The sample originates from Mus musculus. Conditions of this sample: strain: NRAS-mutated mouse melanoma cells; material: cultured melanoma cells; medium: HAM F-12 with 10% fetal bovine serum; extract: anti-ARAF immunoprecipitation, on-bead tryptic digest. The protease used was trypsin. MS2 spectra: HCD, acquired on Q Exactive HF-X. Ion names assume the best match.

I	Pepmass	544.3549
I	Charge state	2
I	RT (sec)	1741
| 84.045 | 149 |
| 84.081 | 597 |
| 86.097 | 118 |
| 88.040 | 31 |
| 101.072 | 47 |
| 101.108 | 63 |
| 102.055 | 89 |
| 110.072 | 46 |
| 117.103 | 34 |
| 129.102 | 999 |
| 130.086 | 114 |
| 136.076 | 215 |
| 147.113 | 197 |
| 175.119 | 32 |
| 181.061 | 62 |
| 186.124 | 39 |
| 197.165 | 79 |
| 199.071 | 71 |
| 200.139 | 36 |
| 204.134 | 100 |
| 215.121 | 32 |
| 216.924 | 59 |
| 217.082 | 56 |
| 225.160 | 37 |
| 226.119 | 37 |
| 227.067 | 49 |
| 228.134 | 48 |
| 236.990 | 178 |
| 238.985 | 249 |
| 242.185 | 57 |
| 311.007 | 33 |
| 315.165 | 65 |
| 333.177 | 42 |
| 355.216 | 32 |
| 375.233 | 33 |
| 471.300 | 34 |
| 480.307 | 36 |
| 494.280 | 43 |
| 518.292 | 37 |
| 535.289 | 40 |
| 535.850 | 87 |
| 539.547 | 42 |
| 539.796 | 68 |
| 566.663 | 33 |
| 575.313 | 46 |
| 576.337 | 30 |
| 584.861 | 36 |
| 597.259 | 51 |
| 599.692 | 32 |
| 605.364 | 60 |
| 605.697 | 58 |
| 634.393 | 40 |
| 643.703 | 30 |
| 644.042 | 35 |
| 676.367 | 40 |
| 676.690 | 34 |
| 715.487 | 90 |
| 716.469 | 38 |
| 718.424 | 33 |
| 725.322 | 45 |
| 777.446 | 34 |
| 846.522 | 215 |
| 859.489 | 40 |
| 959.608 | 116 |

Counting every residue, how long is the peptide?
The peptide has 9 residues.

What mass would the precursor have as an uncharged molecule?
1086.695 Da = 2 × (m/z − 1.00728).

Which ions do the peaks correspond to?
y1-H2O at 129.102, K-NH3 immonium at 84.081, y7 at 846.522, y1 at 147.113, L/I immonium at 86.097, y8 at 959.608, y1-NH3 at 130.086, y6 at 715.487, prec-NH3²⁺ at 535.850, a1 at 101.108, b2 at 242.185, b2-NH3 at 225.160, y8²⁺ at 480.307, b8²⁺ at 471.300, b3-H2O at 355.216

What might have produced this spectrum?
#1 KLMTVRIVK 99%

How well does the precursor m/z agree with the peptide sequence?
Calculation gives m/z 544.3546, hence an error of +0.5 ppm.

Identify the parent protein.
Small ribosomal subunit protein uS7 (Rps5, P97461), residues 86 to 94.

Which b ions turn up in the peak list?
b2 and b8.

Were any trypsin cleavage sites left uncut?
Count: 2. Location: after K1 and R6.